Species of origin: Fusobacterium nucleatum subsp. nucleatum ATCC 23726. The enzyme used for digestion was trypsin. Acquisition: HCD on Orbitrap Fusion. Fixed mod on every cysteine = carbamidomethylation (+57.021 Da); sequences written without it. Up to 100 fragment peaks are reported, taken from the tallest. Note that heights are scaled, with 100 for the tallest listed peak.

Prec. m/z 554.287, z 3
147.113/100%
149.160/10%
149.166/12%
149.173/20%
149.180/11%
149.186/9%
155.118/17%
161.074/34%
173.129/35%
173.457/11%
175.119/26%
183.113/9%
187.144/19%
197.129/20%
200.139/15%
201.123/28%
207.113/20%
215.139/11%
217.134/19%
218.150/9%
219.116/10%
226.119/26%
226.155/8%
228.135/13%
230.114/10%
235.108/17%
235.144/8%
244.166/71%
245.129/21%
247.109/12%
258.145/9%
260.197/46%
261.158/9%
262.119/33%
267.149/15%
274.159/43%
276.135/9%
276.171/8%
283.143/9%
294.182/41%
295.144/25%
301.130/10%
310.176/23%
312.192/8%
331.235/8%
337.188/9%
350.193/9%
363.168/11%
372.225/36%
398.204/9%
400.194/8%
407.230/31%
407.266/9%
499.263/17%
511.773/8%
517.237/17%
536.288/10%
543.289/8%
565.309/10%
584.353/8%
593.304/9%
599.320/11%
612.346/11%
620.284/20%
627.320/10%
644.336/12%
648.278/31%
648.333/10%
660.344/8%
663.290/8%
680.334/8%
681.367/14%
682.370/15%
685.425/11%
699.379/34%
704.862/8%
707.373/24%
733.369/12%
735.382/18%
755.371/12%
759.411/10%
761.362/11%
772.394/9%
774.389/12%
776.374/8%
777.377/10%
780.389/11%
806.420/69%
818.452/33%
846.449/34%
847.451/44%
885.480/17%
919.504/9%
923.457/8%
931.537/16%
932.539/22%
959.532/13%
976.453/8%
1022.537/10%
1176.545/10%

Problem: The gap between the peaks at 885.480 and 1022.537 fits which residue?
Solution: The gap comes to 137.057. The residue that fits is histidine (H), residue mass 137.059.

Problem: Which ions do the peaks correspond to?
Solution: y1 (147.113), y3 (372.225), y5 (543.289), y6 (644.336), y7 (772.394), y8 (885.480), y9 (1022.537), y9++ (511.773), y10++ (593.304), y13++ (774.389), b2 (201.123), b6 (776.374), y2-NH3 (258.145), y7-NH3 (755.371), y11-H2O++ (648.333), b2-H2O (183.113), a2 (173.129)

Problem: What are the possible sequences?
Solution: LSFQYHLQTGNPQK
Reliability: confident, 99%
Could also be: none
Likely interfering peptide: RNEVISFIK/2 at m/z 553.32, with y2 (260.197), b3 (400.194), y3 (407.266), b4 (499.263), b5 (612.346), b6 (699.379), b7 (846.449), b8 (959.532)